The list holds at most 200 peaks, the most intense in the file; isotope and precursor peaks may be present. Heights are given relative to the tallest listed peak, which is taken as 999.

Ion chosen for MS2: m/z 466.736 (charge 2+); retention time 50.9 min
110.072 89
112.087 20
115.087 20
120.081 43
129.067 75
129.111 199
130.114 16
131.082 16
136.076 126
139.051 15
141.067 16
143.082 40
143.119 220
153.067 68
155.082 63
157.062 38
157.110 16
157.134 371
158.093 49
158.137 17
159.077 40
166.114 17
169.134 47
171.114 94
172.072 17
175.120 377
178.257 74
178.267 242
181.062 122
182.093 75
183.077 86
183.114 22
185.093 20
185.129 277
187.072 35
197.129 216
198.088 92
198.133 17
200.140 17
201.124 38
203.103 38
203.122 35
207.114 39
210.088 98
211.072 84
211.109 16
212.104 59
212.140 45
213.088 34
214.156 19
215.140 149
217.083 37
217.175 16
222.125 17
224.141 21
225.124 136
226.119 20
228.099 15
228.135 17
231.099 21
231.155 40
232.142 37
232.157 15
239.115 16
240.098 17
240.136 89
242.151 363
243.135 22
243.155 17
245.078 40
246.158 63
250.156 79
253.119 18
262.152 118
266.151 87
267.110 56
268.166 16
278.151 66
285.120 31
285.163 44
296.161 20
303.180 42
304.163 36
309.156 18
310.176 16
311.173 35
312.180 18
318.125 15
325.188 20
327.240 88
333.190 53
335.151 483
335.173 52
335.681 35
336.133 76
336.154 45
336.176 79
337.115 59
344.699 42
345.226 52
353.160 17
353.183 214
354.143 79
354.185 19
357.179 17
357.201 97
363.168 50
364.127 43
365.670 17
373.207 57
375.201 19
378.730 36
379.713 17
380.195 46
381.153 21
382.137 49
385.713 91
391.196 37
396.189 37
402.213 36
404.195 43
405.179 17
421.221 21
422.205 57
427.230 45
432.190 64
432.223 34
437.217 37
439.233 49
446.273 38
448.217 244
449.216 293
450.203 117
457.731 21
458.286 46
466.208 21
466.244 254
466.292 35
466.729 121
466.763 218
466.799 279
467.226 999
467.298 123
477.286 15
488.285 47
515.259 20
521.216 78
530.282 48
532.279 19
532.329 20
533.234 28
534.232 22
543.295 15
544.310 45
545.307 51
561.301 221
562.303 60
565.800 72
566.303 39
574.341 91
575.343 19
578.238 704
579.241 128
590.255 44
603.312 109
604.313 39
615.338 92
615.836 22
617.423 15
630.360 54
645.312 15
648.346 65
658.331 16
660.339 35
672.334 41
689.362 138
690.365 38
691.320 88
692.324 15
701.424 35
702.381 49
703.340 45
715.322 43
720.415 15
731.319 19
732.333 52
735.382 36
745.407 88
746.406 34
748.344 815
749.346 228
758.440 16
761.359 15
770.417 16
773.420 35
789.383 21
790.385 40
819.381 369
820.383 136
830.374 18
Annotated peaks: 175.120: y1 +R; 335.151: y2 +C[Carbamidomethyl]; 521.216: y4 +AD; 578.238: y5 +G; 691.320: y6 +L; 748.344: y7 +G; 819.381: y8 +A; 185.129: b2 +LA; 242.151: b3 +G; 157.110: y1-H2O; 158.093: y1-NH3; 318.125: y2-NH3; 731.319: y7-NH3; 365.670: y7-H2O²⁺; 224.141: b3-H2O; 157.134: a2; 214.156: a3; 457.731: parent-H2O²⁺; 228.135: int. GLG; 357.179: int. LGAD; 112.087: R-NH3 immonium; 158.137: a2 13C; 243.155: b3 13C; 579.241: y5 13C; 692.324: y6 13C; 749.346: y7 13C; 820.383: y8 13C
Rank 1: LAGLGADC[Carbamidomethyl]R
Est. probability: 0.99
Formula: C37H65N13O13S
Calculated mass: 931.4546 Da
Matched intensity: 30%
Cleavages seen: 7 of 8
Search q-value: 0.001
From protein: Hypothetical conserved protein (RHE_PF00107, Q2JZI6)
Measured neutral mass: 931.457 Da
Order not fixed by the main ion series: A6-D7

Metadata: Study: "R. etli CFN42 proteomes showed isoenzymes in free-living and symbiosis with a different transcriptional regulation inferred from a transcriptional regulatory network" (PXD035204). The sample originates from Rhizobium etli CFN 42. Sample conditions: strain: CFN42; material: bacteroids from root nodules; setting: symbiosis with Phaseolus vulgaris; time: 18 days post-inoculation. Digestion was done with trypsin. Measured on LTQ (HCD).